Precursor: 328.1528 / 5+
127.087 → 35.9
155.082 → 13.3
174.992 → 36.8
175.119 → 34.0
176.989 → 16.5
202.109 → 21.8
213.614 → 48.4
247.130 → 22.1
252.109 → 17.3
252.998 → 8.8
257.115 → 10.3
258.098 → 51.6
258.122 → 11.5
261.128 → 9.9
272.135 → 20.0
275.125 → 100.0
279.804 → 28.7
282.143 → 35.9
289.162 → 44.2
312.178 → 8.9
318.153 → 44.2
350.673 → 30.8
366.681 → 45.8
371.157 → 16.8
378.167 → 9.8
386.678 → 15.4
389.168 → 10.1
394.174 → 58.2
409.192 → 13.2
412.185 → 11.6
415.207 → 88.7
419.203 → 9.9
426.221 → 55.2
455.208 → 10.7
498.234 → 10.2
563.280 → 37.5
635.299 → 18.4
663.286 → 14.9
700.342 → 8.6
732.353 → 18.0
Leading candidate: HHHHNHHHHHNR [99%]
Mods: none
Formula: C68H89N35O15
Monoisotopic mass: 1635.7277 Da
Matched intensity: 55%
Bond coverage: 9 of 11
Source protein: Prickle planar cell polarity protein 3 (PRICKLE3, O43900)
Position in protein: 513-524
Protein's organism: Homo sapiens
Marked peaks: 175.119 y1, 289.162 y2, 426.221 y3, 213.614 y3++, 563.280 y4, 282.143 y4++, 700.342 y5, 350.673 y5++, 419.203 y6++, 279.804 y6+++, 409.192 y9+++, 275.125 b2, 412.185 b3, 663.286 b5, 272.135 y2-NH3, 257.115 b2-H2O, 394.174 b3-H2O, 247.130 a2, 252.109 int HN, 389.168 int HHN

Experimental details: Organism of origin: Homo sapiens. The enzyme used for digestion was trypsin. The data were collected using HCD fragmentation.